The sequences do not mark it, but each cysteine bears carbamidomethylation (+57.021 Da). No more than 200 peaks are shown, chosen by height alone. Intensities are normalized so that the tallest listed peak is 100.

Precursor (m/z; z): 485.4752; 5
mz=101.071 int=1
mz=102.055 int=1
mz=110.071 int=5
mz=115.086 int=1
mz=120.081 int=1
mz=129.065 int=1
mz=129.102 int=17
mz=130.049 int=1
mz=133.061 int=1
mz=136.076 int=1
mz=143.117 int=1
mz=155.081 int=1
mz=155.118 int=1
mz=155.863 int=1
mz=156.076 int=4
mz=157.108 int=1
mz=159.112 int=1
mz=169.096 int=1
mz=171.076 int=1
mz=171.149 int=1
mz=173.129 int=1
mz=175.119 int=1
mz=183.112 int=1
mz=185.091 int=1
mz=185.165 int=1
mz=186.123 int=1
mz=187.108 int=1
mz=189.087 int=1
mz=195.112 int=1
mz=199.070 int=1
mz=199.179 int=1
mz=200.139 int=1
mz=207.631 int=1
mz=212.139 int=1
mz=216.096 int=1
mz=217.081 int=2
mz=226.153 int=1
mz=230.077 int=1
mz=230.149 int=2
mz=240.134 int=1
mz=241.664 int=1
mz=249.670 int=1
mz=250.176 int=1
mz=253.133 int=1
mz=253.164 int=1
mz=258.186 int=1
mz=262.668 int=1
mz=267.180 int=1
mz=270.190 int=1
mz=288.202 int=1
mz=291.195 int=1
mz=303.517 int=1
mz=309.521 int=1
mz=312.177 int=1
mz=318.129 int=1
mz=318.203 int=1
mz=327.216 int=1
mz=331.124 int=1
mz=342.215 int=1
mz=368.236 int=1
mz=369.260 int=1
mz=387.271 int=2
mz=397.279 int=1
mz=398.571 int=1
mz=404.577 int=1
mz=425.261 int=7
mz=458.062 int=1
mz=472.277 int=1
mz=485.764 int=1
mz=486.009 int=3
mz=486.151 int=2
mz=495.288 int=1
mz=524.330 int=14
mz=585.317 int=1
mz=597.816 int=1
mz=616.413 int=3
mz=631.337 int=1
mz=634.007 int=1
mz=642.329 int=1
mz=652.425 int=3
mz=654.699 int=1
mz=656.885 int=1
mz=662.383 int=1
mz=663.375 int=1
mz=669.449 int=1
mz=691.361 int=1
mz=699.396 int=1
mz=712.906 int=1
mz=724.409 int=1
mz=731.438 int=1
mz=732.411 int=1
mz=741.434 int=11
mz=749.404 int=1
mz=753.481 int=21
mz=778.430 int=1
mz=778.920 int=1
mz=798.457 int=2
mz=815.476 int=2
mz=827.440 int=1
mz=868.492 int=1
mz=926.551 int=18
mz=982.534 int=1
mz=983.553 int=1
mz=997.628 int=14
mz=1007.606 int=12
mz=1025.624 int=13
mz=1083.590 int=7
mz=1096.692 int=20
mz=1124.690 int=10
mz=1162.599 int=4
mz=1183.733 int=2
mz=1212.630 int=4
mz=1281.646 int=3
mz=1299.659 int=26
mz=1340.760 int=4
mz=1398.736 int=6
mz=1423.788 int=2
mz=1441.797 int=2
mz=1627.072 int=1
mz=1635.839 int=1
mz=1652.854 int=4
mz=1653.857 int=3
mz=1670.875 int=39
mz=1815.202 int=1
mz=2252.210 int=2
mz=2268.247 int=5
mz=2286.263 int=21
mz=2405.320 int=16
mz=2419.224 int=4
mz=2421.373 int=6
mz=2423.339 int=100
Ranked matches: {"TRRIVDGKVVSETNDTKVLRH": 0.99}
Mods: none
Calculated mass: 2422.3405 Da
Error: -0.3 ppm
Protein match: Keratin, type I cytoskeletal 18 (KRT18, P05783)
Taxon: Homo sapiens
Order taken from the database: T1-R3, I4-D6
Peak assignments:
156.076	y1 +H
312.177	y2 +R
425.261	y3 +L
524.330	y4 +V
262.668	y4++
652.425	y5 +K
868.492	y7 +DT
982.534	y8 +N
1083.590	y9 +T
1212.630	y10 +E
1299.659	y11 +S
1398.736	y12 +V
749.404	y13++ +V
207.631	b3++ +TRR
741.434	b6 +IVD
798.457	b7 +G
926.551	b8 +K
309.521	b8+++
1025.624	b9 +V
1124.690	b10 +V
404.577	b11+++ +S
1340.760	b12 +E
1441.797	b13 +T
778.430	b14++ +N
1670.875	b15 +D
634.007	b17+++ +TK
318.203	y5-NH3++
368.236	y6-H2O++
597.816	y10-H2O++
1281.646	y11-H2O
691.361	y12-NH3++
724.409	b6-NH3
1007.606	b9-H2O
1423.788	b13-H2O
1652.854	b15-H2O
997.628	a9
1096.692	a10
2423.339	precursor
159.112	internal VS-CO
169.096	internal VS-H2O
186.123	internal GK
187.108	internal VS
189.087	internal SE-CO
199.070	internal SE-H2O
212.139	internal TK-H2O
216.096	internal TN
217.081	internal SE
230.077	internal ND
230.149	internal TK
270.190	internal RI
318.129	internal SET
331.124	internal TND
369.260	internal RIV
102.055	imm(E)
110.071	imm(H)
1653.857	b15-H2O 13C

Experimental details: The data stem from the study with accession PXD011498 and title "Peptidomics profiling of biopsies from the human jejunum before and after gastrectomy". Source species: Homo sapiens. The sample: material: jejunum biopsy tissue; extract: peptides, guanidine HCl homogenate, acetonitrile precipitation, HLB solid phase extraction, reduced and alkylated. Protease: none. What were the spectra measured on? Q Exactive.